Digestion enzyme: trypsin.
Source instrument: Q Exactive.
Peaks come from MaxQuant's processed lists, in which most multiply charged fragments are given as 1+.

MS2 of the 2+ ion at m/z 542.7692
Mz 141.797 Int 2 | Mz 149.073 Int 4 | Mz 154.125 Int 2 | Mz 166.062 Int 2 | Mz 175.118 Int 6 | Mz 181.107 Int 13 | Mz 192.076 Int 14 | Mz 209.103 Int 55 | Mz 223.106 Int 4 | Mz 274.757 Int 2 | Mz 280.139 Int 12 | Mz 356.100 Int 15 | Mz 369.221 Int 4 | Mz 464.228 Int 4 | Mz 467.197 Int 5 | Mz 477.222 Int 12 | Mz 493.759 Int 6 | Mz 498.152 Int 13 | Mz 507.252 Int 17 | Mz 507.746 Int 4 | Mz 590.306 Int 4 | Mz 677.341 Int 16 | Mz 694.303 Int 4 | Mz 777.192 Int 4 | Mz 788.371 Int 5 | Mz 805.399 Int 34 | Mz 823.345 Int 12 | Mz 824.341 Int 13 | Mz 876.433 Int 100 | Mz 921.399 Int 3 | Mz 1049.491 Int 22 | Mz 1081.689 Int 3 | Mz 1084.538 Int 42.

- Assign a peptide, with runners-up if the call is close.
  1. AHAQSIGMNR (very high)

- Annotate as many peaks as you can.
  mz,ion
175.118,y1
181.107,a2
209.103,b2
280.139,b3
477.222,y4
507.252,y9 2+
590.306,y5
677.341,y6
788.371,y7-NH3
805.399,y7
876.433,y8

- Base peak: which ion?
  Peak m/z 876.433 -> y8: the last 8 residues (AQSIGMNR), charge 1+.

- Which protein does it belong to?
  DNA replication licensing factor MCM3 (MCM3, P25205), residues 758 to 767.